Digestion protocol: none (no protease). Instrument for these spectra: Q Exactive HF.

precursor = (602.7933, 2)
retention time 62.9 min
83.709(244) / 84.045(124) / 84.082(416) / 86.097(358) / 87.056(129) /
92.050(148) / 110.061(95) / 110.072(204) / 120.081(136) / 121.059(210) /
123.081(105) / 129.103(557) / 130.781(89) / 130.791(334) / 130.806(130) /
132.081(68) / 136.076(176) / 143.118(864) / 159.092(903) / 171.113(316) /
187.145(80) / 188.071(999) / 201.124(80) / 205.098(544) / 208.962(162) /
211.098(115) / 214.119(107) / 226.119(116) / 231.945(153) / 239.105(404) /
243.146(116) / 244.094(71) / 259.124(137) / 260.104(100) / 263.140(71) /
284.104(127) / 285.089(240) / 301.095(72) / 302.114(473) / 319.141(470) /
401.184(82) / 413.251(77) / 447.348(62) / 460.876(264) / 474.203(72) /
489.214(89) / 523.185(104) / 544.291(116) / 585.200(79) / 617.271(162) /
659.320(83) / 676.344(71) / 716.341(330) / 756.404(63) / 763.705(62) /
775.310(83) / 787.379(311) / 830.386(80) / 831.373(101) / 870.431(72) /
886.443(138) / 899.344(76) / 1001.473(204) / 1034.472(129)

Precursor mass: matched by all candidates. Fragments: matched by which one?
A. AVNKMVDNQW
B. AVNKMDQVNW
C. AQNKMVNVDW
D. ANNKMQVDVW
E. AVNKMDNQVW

B fits best. b and y ions matched to peaks: 5 for A, 9 for B, 1 for C, 1 for D and 6 for E.

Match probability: 0.99
Fragment assignments:
205.098	y1
319.141	y2
1034.472	y8
171.113	b2
413.251	b4
544.291	b5
659.320	b6
787.379	b7
886.443	b8
302.114	y2-NH3
401.184	y3-NH3
775.310	y6-NH3
143.118	a2
474.203	int(MDQV)
489.214	int(NKMD)
84.045	imm Q-NH3
84.082	imm K-NH3
87.056	imm N
159.092	imm W